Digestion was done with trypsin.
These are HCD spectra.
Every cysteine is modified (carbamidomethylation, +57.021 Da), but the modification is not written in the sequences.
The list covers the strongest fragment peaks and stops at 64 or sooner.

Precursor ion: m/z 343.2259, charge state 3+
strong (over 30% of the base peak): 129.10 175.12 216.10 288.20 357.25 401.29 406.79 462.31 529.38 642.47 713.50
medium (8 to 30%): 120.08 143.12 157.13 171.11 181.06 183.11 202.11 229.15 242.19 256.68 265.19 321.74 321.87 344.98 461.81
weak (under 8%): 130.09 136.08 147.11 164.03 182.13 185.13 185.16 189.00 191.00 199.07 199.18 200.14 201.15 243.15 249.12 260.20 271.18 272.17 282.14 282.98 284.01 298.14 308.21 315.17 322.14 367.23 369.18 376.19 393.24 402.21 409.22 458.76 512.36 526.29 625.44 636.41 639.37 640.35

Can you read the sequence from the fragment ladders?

Neutral mass 1026.656 Da (precursor m/z 343.2259, 3+).

y series, C-terminal residue first, counted from water plus a proton (19.018):
y1 175.12: +156.10 = R
y2 288.20: +113.08 = L/I
y3 401.29: +113.09 = L/I
y4 529.38: +128.09 = K
y5 642.47: +113.09 = L/I
y6 713.50: +71.03 = A
How far from the last y ion to MH+? 314.16 = perhaps K + W (order unknown)

b ions, from the N-terminus, starting at a proton (1.007):
b2 216.10: +215.09 = perhaps N + T, or Q + S (order unknown)
b3 315.17: +99.07 = V

These singly charged ions give only part of the sequence: [gap 215.09]VALKLLR. L = Leu or Ile.

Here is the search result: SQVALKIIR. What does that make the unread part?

SQ weighs 215.091, for the gap of 215.09.
Peptide mass: 1026.655 Da (calculated).

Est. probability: 99%
Ions assigned: internal VA-CO 143.12; internal AL-CO 157.13; internal VA 171.11; y1 175.12; internal AL 185.13; b2-NH3 199.07; y3(2+) 201.15; b2 216.10; internal LK 242.19; y4-NH3(2+) 256.68; y4(2+) 265.19; y2-NH3 271.18; y2 288.20; b3-NH3 298.14; b3 315.17; y5(2+) 321.74; y6(2+) 357.25; b4-NH3 369.18; y3 401.29; y7(2+) 406.79; y8-NH3(2+) 462.31; y4-NH3 512.36; y4 529.38; y5-NH3 625.44; y5 642.47; y6 713.50